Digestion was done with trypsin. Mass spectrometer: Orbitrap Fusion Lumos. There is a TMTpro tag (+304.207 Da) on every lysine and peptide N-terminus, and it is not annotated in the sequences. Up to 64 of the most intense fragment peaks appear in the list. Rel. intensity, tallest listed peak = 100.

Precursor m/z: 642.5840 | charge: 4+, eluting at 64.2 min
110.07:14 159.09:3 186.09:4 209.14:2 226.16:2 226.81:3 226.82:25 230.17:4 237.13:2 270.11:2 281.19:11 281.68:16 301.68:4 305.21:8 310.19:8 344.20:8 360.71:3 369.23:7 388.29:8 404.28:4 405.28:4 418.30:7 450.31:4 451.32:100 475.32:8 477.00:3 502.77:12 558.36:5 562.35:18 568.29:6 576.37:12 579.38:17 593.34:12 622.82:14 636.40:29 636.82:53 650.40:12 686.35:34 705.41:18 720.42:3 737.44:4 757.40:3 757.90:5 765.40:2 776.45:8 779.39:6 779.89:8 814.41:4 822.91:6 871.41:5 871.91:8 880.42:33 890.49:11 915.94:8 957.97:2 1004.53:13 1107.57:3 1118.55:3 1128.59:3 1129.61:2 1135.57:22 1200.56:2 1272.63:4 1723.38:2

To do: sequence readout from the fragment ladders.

Neutral precursor mass: 2566.307 Da, from m/z 642.5840 at charge 4+.

y ions: C-terminus first, starting mass water plus a proton (19.018):
y1 451.32: +432.30 = K(+304.21)
y2 579.38: +128.06 = Q
y3 636.40: +57.02 = G
y4 737.44: +101.04 = T
Delta mass, final y ion to intact peptide (MH+): 1829.87 = an open gap

b series, read from the N-terminus, beginning at a proton (1.007):
b1 418.30: +417.29 = L/I with the terminal +304.21
b2 475.32: +57.02 = G
b3 576.37: +101.05 = T
b4 705.41: +129.04 = perhaps E
b5 776.45: +71.04 = A
b6 890.49: +114.04 = N
b7 1004.53: +114.04 = N
b8 1135.57: +131.04 = M
b9 1272.63: +137.06 = H

Joining the ladders at b 1272.63 and y 737.44: 558.25 = an open gap

These singly charged ions give only part of the sequence: LGT<129.04>ANNMH<558.25>TGQK. Mass does not tell L from I, so L stands for either.

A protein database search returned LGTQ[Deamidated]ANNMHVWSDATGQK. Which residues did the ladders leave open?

129.04 Da is Q[Deamidated], whose residues add up to 129.043.
558.25 Da is VWSDA, whose residues add up to 558.244.
Peptide mass: 2566.310 Da (calculated).

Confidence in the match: confident, 99%
Identified fragments: H immonium (110.07), W immonium (159.09), int. AN (186.09), int. HV-CO (209.14), y(1)(2+) (226.16), int. HV (237.13), y(2)-NH3(2+) (281.68), tag ion (305.21), y(3)-NH3(2+) (310.19), y(4)-NH3(2+) (360.71), y(4)(2+) (369.23), b(1) (418.30), y(1) (451.32), b(2) (475.32), b(3)-H2O (558.36), y(2)-NH3 (562.35), b(3) (576.37), y(2) (579.38), y(3) (636.40), b(9)(2+) (636.82), b(10)(2+) (686.35), b(4) (705.41), y(4)-NH3 (720.42), y(4) (737.44), b(5) (776.45), b(11)(2+) (779.39), b(11)(2+) 13C (779.89), b(12)(2+) (822.91), b(13)-H2O(2+) (871.41), b(13)-NH3(2+) (871.91), b(13)(2+) (880.42), b(6) (890.49), b(14)(2+) (915.94), b(7) (1004.53), b(8)-NH3 (1118.55), b(8) (1135.57), b(9) (1272.63)